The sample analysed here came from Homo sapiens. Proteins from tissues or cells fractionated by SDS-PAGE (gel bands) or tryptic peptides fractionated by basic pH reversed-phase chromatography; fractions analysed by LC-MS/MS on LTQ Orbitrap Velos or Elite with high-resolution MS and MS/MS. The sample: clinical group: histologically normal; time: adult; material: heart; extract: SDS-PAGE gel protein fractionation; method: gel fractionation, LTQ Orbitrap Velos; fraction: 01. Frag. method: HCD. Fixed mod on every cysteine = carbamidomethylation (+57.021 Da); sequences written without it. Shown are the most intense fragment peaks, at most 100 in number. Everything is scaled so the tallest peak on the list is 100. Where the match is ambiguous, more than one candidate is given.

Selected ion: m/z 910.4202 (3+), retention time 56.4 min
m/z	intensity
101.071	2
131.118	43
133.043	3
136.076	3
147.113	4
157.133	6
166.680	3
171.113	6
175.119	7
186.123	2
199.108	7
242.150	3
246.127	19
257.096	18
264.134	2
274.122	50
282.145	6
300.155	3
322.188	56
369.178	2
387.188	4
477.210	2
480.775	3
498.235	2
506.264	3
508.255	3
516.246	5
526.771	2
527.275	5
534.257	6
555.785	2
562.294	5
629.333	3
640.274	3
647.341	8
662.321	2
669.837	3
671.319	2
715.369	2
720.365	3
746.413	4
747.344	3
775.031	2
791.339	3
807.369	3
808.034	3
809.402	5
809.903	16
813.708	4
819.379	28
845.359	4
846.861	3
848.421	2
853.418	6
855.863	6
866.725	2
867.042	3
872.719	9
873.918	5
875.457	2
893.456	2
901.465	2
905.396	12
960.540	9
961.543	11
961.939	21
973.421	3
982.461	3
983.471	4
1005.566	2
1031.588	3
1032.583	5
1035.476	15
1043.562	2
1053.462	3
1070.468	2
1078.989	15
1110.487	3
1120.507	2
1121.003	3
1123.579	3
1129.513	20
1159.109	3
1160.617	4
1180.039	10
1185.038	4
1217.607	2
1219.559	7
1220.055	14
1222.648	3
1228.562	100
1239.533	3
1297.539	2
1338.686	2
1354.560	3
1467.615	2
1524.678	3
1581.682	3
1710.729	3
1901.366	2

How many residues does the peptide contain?
22 residues long.

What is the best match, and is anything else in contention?
LCPTTSFLVENLDEHQ(+0.98)MYEFRV
Certainty: fairly confident

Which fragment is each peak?
Imm-C(cam) 133.04
Imm-Y 136.08
a(2) 246.13
b(2) 274.12
internal PTT 300.16
y(12)++ 791.34
b(7) 807.37
y(20)+++ 819.38
y(13)-H2O++ 846.86
y(13)++ 855.86
y(21)+++ 872.72
y(14)++ 905.40
y(15)++ 961.94
y(7) 973.42
y(16)++ 1035.48
y(17)-NH3++ 1070.47
y(17)++ 1078.99
y(8) 1110.49
y(18)-H2O++ 1120.51
y(18)-NH3++ 1121.00
y(18)++ 1129.51
y(19)++ 1180.04
y(20)-H2O++ 1219.56
y(20)-NH3++ 1220.06
y(20)++ 1228.56
y(9) 1239.53
y(10) 1354.56
y(12) 1581.68
y(13) 1710.73